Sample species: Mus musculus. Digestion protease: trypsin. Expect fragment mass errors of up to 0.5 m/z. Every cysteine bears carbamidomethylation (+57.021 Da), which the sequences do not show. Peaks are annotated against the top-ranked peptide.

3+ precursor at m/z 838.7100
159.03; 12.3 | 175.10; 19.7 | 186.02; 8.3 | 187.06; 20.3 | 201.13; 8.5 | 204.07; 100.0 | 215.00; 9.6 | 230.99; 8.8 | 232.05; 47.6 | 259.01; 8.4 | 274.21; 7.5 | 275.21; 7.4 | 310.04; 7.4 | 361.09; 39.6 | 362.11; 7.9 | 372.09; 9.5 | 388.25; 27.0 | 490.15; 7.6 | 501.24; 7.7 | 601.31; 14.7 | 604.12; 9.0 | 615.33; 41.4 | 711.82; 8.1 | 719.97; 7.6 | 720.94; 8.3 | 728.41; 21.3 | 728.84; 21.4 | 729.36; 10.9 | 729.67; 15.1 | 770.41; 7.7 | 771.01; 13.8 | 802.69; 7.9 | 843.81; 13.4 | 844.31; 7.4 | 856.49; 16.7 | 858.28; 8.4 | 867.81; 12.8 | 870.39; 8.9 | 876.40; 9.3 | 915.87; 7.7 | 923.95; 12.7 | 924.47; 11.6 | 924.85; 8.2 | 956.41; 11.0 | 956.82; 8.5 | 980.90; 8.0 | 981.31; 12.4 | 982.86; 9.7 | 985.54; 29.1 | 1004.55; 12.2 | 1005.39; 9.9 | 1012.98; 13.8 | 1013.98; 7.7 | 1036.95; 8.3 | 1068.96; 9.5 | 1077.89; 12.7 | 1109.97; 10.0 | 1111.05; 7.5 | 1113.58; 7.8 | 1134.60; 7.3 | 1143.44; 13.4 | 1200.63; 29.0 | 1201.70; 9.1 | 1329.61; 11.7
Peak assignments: y1 = 175.10, y2 = 274.21, y3 = 388.25, y4 = 501.24, y5 = 615.33, y6 = 728.41, y7 = 856.49, y8 = 985.54, y9 = 1113.58, y10 = 1200.63, y10^2 = 601.31, y12^2 = 728.84, y13^2 = 802.69, y14^2 = 876.40, y15^2 = 956.41, y16^2 = 1012.98, y17^2 = 1077.89, b2 = 232.05, b3 = 361.09, b4 = 490.15, b5 = 604.12, y12-H2O^2 = 719.97, a2 = 204.07, b3 M+1 = 362.11, y10 M+1 = 1201.70
Best match: CAEENCFM(+15.99)QQSQEKINLNVR
Conf.: 0.99
Molecular formula: C101H164N32O37S3
Intensity explained: 57%
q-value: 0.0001
Protein: Complement C3 (C3, P01027)
Location: 1513-1532
Organism: Mus musculus
Precursor neutral mass: 2513.108 Da
Order taken from the database: C1-A2